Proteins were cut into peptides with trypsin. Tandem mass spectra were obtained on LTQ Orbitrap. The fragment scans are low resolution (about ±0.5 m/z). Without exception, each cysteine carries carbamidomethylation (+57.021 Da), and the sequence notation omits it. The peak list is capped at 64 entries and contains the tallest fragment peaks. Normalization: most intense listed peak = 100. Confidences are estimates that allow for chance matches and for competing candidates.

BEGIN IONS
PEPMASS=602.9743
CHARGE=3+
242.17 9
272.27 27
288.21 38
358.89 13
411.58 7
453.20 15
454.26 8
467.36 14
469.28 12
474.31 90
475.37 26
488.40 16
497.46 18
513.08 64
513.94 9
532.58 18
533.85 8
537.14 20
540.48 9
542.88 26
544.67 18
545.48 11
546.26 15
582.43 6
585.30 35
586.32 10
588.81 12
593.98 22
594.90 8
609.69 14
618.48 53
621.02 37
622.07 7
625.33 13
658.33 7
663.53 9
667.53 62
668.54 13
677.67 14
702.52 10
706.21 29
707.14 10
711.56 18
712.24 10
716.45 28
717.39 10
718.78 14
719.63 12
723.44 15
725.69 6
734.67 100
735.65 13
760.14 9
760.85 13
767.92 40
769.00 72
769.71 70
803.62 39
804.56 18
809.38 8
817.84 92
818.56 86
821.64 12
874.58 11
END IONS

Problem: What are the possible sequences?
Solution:
#1 TAS(+79.97)GGLRPLSALEGELR (98%)

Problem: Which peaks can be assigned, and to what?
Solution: y14^2 734.67 | y15^2 817.84 | y4 474.31 | y15-98^2 769.00 | b13^2 667.53 | b13-98^2 618.48 | b16-98^2 767.92 | y2 288.21 | y11^2 621.02 | y13^2 or b7-17 706.21 | y6 716.45 | y4 iso1 475.37 | y10^2 542.88 | b15-98^2 711.56 | b11-98^2 497.46 | b7 723.44 | b11^2 546.26 | b9^2 467.36 | y12^2 677.67 | y6^2 358.89 | b7-98 625.33 | b6-98 469.28 | y8 874.58 | y6 iso1 717.39 | b3-98 242.17 | y10-18^2 533.85 | b13-18^2 658.33 | y14-18^2 725.69

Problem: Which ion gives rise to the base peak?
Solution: m/z 734.67: y14^2, the last 14 residues (GGLRPLSALEGELR), charge 2+.

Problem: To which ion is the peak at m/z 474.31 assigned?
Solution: At m/z 474.31: y4, corresponding to the last 4 residues (GELR), charge 1+.

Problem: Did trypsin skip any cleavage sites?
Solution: Zero missed sites.

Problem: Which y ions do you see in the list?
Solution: y2, y4, y6, y8, y10, y11, y12, y14 and y15.